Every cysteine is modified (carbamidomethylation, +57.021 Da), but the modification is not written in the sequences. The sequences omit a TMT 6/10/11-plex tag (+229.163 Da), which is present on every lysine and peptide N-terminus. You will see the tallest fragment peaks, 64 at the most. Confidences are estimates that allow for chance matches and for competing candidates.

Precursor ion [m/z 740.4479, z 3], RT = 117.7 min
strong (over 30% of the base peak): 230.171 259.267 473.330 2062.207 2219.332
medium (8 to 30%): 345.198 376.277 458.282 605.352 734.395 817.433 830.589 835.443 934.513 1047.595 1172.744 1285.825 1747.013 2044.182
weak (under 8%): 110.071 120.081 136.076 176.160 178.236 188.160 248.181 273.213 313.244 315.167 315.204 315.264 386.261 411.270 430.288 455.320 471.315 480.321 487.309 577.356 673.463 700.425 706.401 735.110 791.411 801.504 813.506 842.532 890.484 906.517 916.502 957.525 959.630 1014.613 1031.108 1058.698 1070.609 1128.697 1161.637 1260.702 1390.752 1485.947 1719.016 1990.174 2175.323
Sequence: DLFETVLNVEKPK
Posterior probability: 99%
Molecular formula: C94[13C]12H174N19[15N]3O28
Precursor error: +1.7 ppm
Cleavages seen: 12 of 12
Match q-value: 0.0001
Residues whose order the peaks leave open: none
Annotation:
imm(F): 120.081
cleaved tag: 230.171
b1+: 345.198
y1+: 376.277
a2+: 430.288
y2-H2O+: 455.320
b2+: 458.282
y4-H2O++: 471.315
y2+: 473.330
y4++: 480.321
internal-EK: 487.309
a3+: 577.356
b3+: 605.352
internal-NVEK: 700.425
a4+: 706.401
b4+: 734.395
b5-H2O+: 817.433
y3+: 830.589
b5+: 835.443
a6+: 906.517
b6-H2O+: 916.502
b6+: 934.513
y4+: 959.630
b7+: 1047.595
y5+: 1058.698
b8+: 1161.637
y6+: 1172.744
b9+: 1260.702
y7+: 1285.825
y9+: 1485.947
a11+: 1719.016
b11+: 1747.013
p+: 2219.332

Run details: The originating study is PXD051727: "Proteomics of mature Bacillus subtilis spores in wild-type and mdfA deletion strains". The biological material was derived from Bacillus subtilis PY79. Sample conditions: strain: PY79; material: mature spores; extract: high pH reversed-phase peptide fraction; fraction: 6. Enzyme used for proteolysis: trypsin. Spectrometer: Orbitrap Fusion.